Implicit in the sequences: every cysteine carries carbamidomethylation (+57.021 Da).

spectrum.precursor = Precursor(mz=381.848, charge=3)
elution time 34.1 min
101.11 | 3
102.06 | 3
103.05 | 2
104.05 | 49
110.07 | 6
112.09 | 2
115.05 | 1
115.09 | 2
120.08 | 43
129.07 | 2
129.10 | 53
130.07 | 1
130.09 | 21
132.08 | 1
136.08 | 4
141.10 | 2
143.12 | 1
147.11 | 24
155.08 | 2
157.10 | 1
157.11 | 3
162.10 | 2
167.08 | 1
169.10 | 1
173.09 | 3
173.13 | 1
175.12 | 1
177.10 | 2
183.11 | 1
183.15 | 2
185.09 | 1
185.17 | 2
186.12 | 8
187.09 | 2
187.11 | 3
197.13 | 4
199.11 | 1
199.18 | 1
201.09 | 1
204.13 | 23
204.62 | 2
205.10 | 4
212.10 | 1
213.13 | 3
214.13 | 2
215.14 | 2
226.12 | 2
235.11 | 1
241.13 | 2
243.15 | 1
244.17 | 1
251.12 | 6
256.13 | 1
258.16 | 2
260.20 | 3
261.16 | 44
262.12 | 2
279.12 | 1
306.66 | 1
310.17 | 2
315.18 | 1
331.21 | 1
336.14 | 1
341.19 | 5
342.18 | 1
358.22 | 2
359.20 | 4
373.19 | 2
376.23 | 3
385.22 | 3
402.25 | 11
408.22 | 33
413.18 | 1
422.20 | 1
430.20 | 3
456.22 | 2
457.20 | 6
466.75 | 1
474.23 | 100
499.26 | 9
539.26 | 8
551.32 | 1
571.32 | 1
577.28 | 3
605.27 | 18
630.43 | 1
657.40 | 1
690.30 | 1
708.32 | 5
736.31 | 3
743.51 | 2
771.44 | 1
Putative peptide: RTTDMMFGGK
Conf.: 99%
Modifications: none
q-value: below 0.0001
Protein match: Putative adenosylhomocysteinase 3 (Ahcyl2, Q68FL4)
Residues: 386-395
Species: Mus musculus
Measured neutral mass: 1142.522 Da
Assignments:
101.11 K immonium
104.05 M immonium
112.09 R-NH3 immonium
115.05 GG internal
120.08 F immonium
129.10 y1-H2O
130.09 y1-NH3
147.11 y1
177.10 FG-CO internal
186.12 y2-H2O
187.11 y2-NH3
204.13 y2
204.62 y4 2+
205.10 FG internal
241.13 b2-NH3
243.15 y3-H2O
251.12 MF-CO internal
258.16 b2
261.16 y3
262.12 FGG internal
279.12 MF internal
331.21 a3
336.14 MFG internal
341.19 b3-H2O
342.18 b3-NH3
359.20 b3
408.22 y4
456.22 b4-H2O
457.20 b4-NH3
474.23 b4
539.26 y5
577.28 a5
605.27 b5
708.32 a6
736.31 b6

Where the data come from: Taxon: Mus musculus. Conditions of this sample: fraction: SAX fraction pH 11. Peptides were generated by digestion with trypsin. The peptide ions were fragmented by HCD.